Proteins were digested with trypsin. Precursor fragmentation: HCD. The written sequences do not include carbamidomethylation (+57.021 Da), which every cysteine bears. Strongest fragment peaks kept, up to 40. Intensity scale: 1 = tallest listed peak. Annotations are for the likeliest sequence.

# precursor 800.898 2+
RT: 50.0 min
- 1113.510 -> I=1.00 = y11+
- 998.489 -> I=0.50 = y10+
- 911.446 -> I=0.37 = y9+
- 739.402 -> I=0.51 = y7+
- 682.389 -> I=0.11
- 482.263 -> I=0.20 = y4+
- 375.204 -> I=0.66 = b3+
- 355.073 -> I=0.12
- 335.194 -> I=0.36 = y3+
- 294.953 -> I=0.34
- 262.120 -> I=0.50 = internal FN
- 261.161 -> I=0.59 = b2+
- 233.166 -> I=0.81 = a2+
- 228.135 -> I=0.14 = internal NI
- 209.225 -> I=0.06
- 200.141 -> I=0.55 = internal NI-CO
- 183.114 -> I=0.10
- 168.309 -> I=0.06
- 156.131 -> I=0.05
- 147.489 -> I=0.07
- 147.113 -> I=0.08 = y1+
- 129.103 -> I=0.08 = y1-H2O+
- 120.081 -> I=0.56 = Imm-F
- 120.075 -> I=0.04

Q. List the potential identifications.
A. IFNIDSGN[+0.9840]GSIFTSK
Posterior probability: 0.99

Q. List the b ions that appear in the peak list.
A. b2 and b3.